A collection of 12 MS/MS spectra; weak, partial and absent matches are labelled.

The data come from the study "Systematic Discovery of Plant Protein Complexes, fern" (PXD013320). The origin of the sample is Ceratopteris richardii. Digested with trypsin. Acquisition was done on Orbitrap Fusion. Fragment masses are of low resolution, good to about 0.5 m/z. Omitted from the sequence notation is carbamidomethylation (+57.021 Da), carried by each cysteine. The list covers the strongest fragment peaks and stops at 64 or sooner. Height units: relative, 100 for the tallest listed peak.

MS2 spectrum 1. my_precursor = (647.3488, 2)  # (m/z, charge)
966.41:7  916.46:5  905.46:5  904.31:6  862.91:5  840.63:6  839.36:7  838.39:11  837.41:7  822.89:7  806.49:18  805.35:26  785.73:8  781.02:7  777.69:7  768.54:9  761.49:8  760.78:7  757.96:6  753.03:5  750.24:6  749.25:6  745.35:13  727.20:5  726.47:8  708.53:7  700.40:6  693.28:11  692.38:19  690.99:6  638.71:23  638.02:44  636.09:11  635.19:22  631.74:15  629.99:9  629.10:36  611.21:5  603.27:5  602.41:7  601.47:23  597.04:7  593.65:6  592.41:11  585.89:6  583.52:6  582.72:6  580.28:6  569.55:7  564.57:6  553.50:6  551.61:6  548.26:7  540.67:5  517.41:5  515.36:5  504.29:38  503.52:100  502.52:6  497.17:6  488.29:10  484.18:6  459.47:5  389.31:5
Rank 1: VSMAVIGSISGSGK picked at isotope +1
Match probability: 0.99
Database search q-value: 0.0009
Peak identities: 548.26 [y6], 635.19 [y7], 692.38 [y8], 805.35 [y9], 488.29 [b5], 601.47 [b6], 745.35 [b8], 638.02 [parent-H2O(2+)], 602.41 [b6 M+1], 636.09 [y7 M+1], 693.28 [y8 M+1]

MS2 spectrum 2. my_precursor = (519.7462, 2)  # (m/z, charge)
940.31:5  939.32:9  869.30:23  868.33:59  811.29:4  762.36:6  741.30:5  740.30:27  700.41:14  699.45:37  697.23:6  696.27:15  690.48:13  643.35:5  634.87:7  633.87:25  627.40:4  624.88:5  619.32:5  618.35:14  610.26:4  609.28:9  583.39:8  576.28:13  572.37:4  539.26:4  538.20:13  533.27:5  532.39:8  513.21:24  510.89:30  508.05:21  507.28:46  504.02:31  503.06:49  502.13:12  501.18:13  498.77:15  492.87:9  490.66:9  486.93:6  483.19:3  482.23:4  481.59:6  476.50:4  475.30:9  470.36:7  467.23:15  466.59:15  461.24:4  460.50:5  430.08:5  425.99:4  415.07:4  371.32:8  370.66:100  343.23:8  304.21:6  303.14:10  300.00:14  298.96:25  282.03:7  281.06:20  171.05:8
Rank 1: VAGDSAAYER
Match probability: 0.99
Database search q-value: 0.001
Peak identities: 467.23 [y3], 538.20 [y4], 609.28 [y5], 696.27 [y6], 811.29 [y7], 868.33 [y8], 939.32 [y9], 470.36 [y9(2+)], 171.05 [b2], 343.23 [b4], 430.08 [b5], 501.18 [b6], 572.37 [b7], 510.89 [parent-H2O(2+)], 539.26 [y4 M+1], 610.26 [y5 M+1], 697.23 [y6 M+1], 869.30 [y8 M+1], 940.31 [y9 M+1]

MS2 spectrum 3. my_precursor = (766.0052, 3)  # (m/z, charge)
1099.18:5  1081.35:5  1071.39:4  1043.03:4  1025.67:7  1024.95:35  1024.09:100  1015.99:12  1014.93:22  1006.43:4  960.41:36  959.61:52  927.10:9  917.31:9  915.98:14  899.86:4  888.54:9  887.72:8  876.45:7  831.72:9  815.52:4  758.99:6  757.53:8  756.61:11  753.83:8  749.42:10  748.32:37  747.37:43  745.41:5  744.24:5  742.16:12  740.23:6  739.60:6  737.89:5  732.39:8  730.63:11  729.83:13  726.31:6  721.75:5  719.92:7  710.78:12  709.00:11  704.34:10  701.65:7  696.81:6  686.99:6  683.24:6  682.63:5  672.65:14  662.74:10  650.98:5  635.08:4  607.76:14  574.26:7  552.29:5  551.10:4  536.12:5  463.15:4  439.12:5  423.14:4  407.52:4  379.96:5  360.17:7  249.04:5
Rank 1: TFESGSDEVEGGHSNGLETNTK picked at isotope +1
Match probability: 0.99
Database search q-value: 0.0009
Peak identities: 463.15 [y4], 876.45 [y8], 607.76 [y12(2+)], 672.65 [y13(2+)], 887.72 [y17(2+)], 915.98 [y18(2+)], 959.61 [y19(2+)], 1024.09 [y20(2+)], 732.39 [y21(3+)], 249.04 [b2], 1081.35 [b10], 710.78 [b14(2+)], 917.31 [b18(2+)], 574.26 [y5-H2O], 1014.93 [y20-H2O(2+)], 360.17 [b3-H2O]

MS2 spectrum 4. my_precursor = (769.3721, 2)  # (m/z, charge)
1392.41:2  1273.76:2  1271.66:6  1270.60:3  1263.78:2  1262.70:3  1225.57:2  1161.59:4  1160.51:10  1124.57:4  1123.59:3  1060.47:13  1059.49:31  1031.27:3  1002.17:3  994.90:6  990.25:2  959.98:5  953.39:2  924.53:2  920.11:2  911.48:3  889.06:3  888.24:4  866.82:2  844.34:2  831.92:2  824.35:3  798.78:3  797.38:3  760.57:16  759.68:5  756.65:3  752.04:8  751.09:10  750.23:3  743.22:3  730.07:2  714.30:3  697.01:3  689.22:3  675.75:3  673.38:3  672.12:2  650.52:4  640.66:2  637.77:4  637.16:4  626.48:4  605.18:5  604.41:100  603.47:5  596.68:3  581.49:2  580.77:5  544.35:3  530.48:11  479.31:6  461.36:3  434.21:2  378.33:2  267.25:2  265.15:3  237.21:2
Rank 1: HEFLVNDFTASEK picked at isotope +1
Match probability: 0.65
Other contenders: something else [0.35]
Peak identities: 434.21 [y4], 797.38 [y7], 911.48 [y8], 1123.59 [y10], 1270.60 [y11], 267.25 [b2], 626.48 [b5]

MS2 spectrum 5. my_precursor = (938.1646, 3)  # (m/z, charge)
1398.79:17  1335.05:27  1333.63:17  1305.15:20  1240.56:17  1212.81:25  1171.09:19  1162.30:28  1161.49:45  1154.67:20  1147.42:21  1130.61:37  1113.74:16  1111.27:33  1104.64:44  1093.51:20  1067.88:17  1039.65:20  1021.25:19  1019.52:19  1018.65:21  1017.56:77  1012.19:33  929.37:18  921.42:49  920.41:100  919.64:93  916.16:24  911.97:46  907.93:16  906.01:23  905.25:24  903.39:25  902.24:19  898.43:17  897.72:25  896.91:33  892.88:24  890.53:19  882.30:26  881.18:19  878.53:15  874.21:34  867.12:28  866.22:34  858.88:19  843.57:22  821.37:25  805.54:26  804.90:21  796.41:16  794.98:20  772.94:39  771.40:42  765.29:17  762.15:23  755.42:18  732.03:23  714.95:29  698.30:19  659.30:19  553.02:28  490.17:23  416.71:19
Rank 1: TLFQPAIQLASSGFM[Oxidation]VSPYLANAIQK picked at isotope +1
Match probability: 0.90
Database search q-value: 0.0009
Peak identities: 920.41 [y8], 1017.56 [y9], 1104.64 [y10], 553.02 [y10(2+)], 821.37 [y15(2+)], 1021.25 [y19(2+)], 1161.49 [y22(2+)], 490.17 [b4], 771.40 [b7], 804.90 [b15(2+)], 1212.81 [b23(2+)], 903.39 [y8-NH3], 1240.56 [b12-NH3], 1111.27 [b21-H2O(2+)], 1333.63 [y12-NH3 or b25(2+)], 921.42 [y8 M+1], 1018.65 [y9 M+1]

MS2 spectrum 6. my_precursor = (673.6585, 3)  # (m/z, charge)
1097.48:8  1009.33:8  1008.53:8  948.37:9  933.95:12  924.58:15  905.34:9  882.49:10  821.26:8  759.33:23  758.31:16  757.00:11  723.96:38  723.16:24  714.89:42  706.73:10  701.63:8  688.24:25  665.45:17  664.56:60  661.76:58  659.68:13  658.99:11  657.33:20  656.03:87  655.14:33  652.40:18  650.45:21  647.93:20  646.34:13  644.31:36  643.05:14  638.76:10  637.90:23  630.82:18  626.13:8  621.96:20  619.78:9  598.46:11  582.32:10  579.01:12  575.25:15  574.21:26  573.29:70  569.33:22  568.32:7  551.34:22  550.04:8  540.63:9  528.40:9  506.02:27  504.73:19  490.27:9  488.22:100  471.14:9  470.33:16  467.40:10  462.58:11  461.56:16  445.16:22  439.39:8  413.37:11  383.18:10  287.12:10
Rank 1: LENTHTNISSYNAPATER picked at isotope +1
Match probability: 0.85
Other contenders: something else [0.15]
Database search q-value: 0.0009
Peak identities: 573.29 [y5], 644.31 [y6], 758.31 [y7], 1008.53 [y9], 504.73 [y9(2+)], 661.76 [y12(2+)], 506.02 [b9(2+)], 1097.48 [b10], 630.82 [b11(2+)], 621.96 [b11-H2O(2+)], 287.12 [y2-NH3 or y5(2+)], 574.21 [y5 M+1]

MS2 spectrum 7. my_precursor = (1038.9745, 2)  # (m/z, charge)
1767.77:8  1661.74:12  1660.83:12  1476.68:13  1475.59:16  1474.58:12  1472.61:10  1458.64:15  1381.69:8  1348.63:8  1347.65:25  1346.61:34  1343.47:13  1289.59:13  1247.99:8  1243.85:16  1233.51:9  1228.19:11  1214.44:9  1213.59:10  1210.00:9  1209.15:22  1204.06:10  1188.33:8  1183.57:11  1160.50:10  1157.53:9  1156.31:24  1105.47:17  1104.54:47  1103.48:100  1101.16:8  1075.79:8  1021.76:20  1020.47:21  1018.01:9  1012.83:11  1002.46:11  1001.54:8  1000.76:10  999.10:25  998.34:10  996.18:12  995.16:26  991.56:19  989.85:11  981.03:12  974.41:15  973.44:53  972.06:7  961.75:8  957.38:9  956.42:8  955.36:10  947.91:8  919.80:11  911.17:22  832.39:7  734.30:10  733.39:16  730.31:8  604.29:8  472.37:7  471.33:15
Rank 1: VGVCGEQGGEPSSVEFFYK picked at isotope +1
Match probability: 0.99
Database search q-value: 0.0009
Peak identities: 604.29 [y4], 733.39 [y5], 832.39 [y6], 1103.48 [y9], 1289.59 [y11], 1346.61 [y12], 1474.58 [y13], 1660.83 [y15], 911.17 [y16(2+)], 730.31 [b7], 973.44 [b10], 1343.47 [b14], 1472.61 [b15], 955.36 [b10-H2O], 734.30 [y5 M+1], 974.41 [b10 M+1], 1104.54 [y9 M+1], 1347.65 [y12 M+1], 1661.74 [y15 M+1]

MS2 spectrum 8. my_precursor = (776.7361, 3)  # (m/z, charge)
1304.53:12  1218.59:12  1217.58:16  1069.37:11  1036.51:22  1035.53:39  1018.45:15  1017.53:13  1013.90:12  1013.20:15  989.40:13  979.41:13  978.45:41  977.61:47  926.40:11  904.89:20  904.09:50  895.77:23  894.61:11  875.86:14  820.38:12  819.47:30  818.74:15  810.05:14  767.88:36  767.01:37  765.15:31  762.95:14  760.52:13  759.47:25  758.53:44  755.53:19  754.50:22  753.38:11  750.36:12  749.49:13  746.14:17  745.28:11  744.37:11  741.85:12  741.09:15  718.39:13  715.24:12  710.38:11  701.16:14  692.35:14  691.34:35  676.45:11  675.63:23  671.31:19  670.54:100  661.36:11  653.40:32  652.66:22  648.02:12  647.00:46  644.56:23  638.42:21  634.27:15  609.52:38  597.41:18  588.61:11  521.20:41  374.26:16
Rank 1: SHNPNNVLLGFVGGTEGLFAQR picked at isotope +1
Match probability: 0.99
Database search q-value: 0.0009
Peak identities: 374.26 [y3], 521.20 [y4], 634.27 [y5], 691.34 [y6], 1035.53 [y10], 989.40 [b9], 597.41 [b11(2+)], 647.00 [b12(2+)], 675.63 [b13(2+)], 754.50 [b15(2+)], 818.74 [b16(2+)], 904.09 [b18(2+)], 977.61 [b19(2+)], 1013.20 [b20(2+)], 1017.53 [y10-H2O], 810.05 [b16-H2O(2+)], 745.28 [b7-H2O or b15-H2O(2+)], 1018.45 [y10-NH3 or a10], 692.35 [y6 M+1], 1036.51 [y10 M+1]

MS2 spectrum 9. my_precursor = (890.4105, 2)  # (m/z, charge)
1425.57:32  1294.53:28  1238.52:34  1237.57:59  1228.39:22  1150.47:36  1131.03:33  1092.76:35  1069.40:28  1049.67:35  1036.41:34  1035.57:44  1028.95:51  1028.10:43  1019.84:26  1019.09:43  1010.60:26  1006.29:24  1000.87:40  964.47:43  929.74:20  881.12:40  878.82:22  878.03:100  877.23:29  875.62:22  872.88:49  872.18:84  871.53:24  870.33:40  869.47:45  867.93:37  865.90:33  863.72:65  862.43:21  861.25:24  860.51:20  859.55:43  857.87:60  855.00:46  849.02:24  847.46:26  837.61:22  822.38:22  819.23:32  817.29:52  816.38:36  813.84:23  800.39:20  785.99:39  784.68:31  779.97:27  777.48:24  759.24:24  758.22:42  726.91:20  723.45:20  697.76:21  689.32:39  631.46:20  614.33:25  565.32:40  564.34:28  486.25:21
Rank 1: PGEAGMSWFQGTADAVR
Match probability: 0.90
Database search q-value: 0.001
Peak identities: 689.32 [y7], 817.29 [y8], 964.47 [y9], 1150.47 [y10], 1237.57 [y11], 1425.57 [y13], 813.84 [y15(2+)], 816.38 [b8], 614.33 [y6-H2O], 800.39 [y8-NH3], 881.12 [parent-H2O(2+)], 1238.52 [y11 M+1]

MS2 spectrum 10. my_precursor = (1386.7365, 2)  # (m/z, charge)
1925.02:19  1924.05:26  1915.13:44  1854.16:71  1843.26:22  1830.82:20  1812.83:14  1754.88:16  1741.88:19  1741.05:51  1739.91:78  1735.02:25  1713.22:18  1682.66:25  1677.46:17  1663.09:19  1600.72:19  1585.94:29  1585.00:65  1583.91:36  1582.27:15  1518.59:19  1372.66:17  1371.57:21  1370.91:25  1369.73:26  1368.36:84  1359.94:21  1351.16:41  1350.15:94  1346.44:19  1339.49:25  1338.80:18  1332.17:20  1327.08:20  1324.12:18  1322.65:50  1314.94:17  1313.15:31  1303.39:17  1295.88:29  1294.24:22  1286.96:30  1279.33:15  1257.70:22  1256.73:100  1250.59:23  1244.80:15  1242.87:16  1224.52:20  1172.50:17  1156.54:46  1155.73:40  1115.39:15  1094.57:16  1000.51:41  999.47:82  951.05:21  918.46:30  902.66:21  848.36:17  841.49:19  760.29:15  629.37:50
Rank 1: GNLTNSM[Oxidation]NALGVDVLTGVGTLVGPQTVK picked at isotope +1
Match probability: 0.90
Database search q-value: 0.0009
Peak identities: 629.37 [y6], 841.49 [y8], 999.47 [y10], 1155.73 [y12], 1256.73 [y13], 1369.73 [y14], 1583.91 [y16], 1739.91 [y18], 1924.05 [y20], 848.36 [b8], 1754.88 [b18-H2O], 1812.83 [b19-NH3], 1000.51 [y10 M+1], 1257.70 [y13 M+1], 1370.91 [y14 M+1], 1741.05 [y18 M+1], 1925.02 [y20 M+1]

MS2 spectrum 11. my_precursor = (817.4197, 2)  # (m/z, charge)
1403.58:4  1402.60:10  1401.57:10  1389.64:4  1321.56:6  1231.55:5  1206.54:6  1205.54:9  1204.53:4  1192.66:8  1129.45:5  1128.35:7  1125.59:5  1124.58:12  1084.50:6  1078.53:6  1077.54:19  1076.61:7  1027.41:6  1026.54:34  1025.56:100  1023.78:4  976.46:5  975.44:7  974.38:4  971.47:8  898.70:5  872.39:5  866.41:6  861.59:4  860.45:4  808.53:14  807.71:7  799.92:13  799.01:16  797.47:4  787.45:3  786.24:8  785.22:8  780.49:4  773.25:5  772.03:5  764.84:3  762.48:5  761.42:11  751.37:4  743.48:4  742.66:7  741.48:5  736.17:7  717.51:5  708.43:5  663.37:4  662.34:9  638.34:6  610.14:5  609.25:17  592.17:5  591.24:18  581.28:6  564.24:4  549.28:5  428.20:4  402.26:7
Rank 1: GQEIETDVVLM[Oxidation]AVGR picked at isotope +1
Match probability: 0.99
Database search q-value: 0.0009
Peak identities: 402.26 [y4], 549.28 [y5], 662.34 [y6], 761.42 [y7], 860.45 [y8], 975.44 [y9], 1076.61 [y10], 1205.54 [y11], 428.20 [b4], 773.25 [b7], 872.39 [b8], 971.47 [b9], 1084.50 [b10], 1231.55 [b11], 1401.57 [b13], 663.37 [y6 M+1], 762.48 [y7 M+1], 976.46 [y9 M+1], 1206.54 [y11 M+1], 1402.60 [b13 M+1]

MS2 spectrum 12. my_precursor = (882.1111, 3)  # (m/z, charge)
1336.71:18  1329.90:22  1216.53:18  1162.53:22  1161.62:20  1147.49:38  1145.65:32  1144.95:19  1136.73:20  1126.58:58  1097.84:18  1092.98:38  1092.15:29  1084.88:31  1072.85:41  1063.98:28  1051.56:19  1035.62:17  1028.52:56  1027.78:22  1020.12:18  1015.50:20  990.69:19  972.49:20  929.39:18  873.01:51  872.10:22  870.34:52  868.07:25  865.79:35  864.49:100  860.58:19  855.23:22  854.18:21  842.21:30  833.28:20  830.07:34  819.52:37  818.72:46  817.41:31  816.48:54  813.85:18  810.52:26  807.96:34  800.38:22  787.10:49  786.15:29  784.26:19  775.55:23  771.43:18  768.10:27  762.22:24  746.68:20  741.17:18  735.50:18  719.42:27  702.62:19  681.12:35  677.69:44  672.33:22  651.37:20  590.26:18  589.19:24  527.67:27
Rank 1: AVYQPDLVWSLEQVQANINDANR picked at isotope +1
Match probability: 0.40
Other contenders: something else [0.60]
Peak identities: 589.19 [y5], 816.48 [y7], 1015.50 [y9], 929.39 [y16(2+)], 1028.52 [b18(2+)], 1084.88 [b19(2+)], 817.41 [y7 M+1]